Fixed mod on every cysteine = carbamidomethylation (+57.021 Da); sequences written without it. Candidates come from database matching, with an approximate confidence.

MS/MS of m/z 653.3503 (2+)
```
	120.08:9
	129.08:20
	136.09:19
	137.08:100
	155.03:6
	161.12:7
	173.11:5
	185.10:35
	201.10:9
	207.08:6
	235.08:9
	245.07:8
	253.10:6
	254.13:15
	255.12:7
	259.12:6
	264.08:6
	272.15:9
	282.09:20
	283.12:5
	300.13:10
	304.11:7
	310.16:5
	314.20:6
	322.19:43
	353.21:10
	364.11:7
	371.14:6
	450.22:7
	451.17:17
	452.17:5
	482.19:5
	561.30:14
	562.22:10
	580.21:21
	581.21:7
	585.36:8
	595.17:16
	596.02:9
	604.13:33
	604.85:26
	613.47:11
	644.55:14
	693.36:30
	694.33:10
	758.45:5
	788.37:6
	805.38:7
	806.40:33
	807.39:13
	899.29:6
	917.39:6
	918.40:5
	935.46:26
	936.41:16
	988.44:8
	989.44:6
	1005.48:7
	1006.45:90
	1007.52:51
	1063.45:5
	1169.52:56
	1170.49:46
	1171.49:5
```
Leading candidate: K[Label:13C(6)15N(2)]YAELLEEHR[Label:13C(6)15N(4)]
How sure: 0.99
Bonds covered: 9 of 9 | From protein: Alpha-taxilin (TXLNA, P40222) | Location: 195-204 | Species: Homo sapiens
Peak identities: y1 +R[Label:13C(6)15N(4)] at 185.10 | y2 +H at 322.19 | y3 +E at 451.17 | y4 +E at 580.21 | y5 +L at 693.36 | y6 +L at 806.40 | y7 +E at 935.46 | y8 +A at 1006.45 | y9 +Y at 1169.52 | b2 +K[Label:13C(6)15N(2)]Y at 300.13 | b3 +A at 371.14 | b9 2+ at 561.30 | y2-H2O at 304.11 | y6-H2O at 788.37 | y7-H2O at 917.39 | y8-H2O at 988.44 | b2-H2O at 282.09 | b3-H2O at 353.21 | b4-H2O at 482.19 | a2 at 272.15 | y9 2+ or a5 at 585.36 | prec-H2O 2+ at 644.55 | imm. Y at 136.09 | y3 isotope at 452.17 | y4 isotope at 581.21 | y5 isotope at 694.33 | y6 isotope at 807.39 | y7 isotope at 936.41 | y8 isotope at 1007.52 | y9 isotope at 1170.49

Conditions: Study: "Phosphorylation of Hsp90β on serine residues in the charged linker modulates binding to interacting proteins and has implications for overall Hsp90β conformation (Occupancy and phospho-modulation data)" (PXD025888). Material from Homo sapiens was analysed. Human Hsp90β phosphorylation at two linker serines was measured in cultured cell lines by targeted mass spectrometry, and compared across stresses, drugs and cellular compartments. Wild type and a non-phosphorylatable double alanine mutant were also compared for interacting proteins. Data were collected on Orbitrap Fusion. Fragment tolerance: 0.5 m/z.